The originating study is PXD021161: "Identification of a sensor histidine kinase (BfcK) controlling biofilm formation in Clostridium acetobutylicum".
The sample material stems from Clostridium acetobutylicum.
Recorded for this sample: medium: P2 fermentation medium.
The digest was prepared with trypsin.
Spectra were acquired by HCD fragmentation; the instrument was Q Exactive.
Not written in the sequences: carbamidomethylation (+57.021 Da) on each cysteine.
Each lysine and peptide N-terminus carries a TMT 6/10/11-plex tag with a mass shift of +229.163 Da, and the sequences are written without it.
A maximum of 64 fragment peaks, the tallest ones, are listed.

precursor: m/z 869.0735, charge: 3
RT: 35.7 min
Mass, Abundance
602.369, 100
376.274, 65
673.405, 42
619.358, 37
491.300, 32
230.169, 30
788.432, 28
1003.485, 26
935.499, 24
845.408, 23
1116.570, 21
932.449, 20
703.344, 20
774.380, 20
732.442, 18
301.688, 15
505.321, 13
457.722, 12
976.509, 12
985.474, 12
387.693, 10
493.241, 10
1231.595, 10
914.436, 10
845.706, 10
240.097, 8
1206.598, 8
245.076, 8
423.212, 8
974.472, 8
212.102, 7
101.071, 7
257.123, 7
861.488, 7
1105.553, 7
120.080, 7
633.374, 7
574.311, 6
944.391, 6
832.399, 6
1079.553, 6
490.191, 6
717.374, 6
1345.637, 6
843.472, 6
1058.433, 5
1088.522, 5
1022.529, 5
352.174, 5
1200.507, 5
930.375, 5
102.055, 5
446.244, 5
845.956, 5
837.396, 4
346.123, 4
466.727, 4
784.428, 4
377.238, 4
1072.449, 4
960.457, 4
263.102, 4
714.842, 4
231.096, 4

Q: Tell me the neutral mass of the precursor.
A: 2604.199 Da, obtained as 3 × (m/z − 1.00728).

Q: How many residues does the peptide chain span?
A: It has 20 residues.

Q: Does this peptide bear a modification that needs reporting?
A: Yes. Modification entry: phosphorylation on T12.

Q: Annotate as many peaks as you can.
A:
y1: 376.27
y2: 505.32
y3: 602.37
y3++: 301.69
y4: 673.41
y5: 788.43
y6: 935.50
y7: 1022.53
y8: 1079.55
b2: 446.24
b4: 703.34
b5: 774.38
b7: 932.45
b8: 1003.49
b9: 1116.57
b10: 1231.60
b11: 1345.64
b7-H2O: 914.44
b8-H2O: 985.47
internal FD: 263.10
Imm-Q: 101.07
Imm-E: 102.06
Imm-F: 120.08
cleaved tag: 230.17

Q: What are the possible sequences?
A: {"SEQEAASALDNT[Phospho]GSFDAPEK": "98%"}

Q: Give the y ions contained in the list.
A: y1, y2, y3, y4, y5, y6, y7 and y8.

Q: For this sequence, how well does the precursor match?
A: Calculated m/z 869.0739 implies an error of -0.4 ppm.

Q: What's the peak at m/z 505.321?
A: m/z 505.321: y2, the last 2 residues (EK), charge 1+.